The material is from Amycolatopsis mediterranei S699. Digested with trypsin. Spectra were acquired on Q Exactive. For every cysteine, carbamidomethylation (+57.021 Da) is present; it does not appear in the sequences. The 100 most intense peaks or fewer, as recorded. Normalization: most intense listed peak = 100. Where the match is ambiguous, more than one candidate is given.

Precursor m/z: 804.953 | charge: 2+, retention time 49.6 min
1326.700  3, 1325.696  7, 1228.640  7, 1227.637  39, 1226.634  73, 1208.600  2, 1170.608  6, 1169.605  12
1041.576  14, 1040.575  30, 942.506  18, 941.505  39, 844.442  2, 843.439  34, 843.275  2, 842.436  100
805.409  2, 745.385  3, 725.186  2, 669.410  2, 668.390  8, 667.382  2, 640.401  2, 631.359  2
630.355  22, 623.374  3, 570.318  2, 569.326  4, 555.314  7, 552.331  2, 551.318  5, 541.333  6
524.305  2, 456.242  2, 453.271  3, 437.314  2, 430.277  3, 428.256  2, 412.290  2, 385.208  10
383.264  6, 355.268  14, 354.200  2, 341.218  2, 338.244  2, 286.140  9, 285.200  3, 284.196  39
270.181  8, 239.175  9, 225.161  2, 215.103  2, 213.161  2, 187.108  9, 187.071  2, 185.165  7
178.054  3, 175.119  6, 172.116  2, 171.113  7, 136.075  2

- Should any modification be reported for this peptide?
  No reportable modification.

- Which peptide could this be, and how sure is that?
  LGLVGEVVPDAELAAR
Confidence: 99%

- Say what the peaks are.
  y8 at 842.436 | y12 at 1226.634 | y9 at 941.505 | b3 at 284.196 | y12 13C at 1227.637 | y8 13C at 843.439 | y10 at 1040.575 | y6 at 630.355 | y9 13C at 942.506 | y10 13C at 1041.576 | a4 at 355.268 | y11 at 1169.605 | VGEV internal at 385.208 | VGE internal at 286.140 | b7 at 668.390 | GLV internal at 270.181 | b2 at 171.113 | y13 at 1325.696 | LV-CO internal at 185.165 | y12 13C2 at 1228.640 | y11 13C at 1170.608 | y1 at 175.119 | b4 at 383.264 | a6 at 541.333 | b6-H2O at 551.318 | b6 at 569.326 | y7 at 745.385 | y13 13C at 1326.700 | b3 13C at 285.200 | y4 at 430.277 | LV internal at 213.161 | y6 13C at 631.359 | a7 at 640.401 | y8 13C2 at 844.442 | GE internal at 187.071 | b2 13C at 172.116

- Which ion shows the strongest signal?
  m/z 842.436, ion y8, the last 8 residues (PDAELAAR), charge 1+.

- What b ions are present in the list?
  b2, b3, b4, b6 and b7.

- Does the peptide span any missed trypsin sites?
  The peptide contains none.